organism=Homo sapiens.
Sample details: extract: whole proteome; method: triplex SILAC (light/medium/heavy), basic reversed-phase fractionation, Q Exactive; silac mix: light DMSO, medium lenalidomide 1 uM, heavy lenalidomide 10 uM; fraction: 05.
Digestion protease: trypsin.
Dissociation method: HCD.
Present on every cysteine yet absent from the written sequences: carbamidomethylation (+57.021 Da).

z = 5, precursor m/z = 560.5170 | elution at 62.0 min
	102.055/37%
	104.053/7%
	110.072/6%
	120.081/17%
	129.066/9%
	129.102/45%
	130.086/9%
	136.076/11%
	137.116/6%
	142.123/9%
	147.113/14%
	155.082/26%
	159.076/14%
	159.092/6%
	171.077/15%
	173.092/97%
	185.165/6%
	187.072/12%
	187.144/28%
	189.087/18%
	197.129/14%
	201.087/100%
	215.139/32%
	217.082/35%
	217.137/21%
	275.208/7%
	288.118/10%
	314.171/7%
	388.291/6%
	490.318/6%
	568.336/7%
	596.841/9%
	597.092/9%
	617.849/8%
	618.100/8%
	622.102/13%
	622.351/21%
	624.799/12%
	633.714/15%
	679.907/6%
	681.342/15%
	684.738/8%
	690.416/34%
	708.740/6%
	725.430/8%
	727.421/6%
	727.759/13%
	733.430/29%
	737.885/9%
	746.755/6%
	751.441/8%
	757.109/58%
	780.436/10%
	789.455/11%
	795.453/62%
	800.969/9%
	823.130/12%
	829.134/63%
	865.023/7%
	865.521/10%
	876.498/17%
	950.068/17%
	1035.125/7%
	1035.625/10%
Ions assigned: 102.055 -> imm(E), 129.102 -> y1-H2O, 130.086 -> y1-NH3, 147.113 -> y1, 159.076 -> int. DA-CO, 173.092 -> a2, 187.072 -> int. DA, 187.144 -> int. IT-CO, 189.087 -> int. TD-CO, 197.129 -> int. IT-H2O, 201.087 -> b2, 215.139 -> int. IT, 217.082 -> int. TD, 275.208 -> y2, 288.118 -> int. TDA, 314.171 -> b3, 388.291 -> y3, 633.714 -> y16^3+, 679.907 -> y11^2+, 690.416 -> y18^3+, 733.430 -> y19^3+, 757.109 -> y20^3+, 795.453 -> y21^3+, 800.969 -> y13^2+, 829.134 -> y22^3+, 865.023 -> y14^2+, 865.521 -> y14^2+ isotope, 950.068 -> y16^2+, 1035.125 -> y18^2+, 1035.625 -> y18^2+ isotope
Candidate sequences:
* AEITDAEGLGLKLEDRETVIKELKK [near certain]
Mods: none
Theoretical neutral mass: 2797.5437 Da
Precursor error: +1.8 ppm
Source protein: Dynactin subunit 1 (DCTN1, Q14203)
Observed mass: 2797.549 Da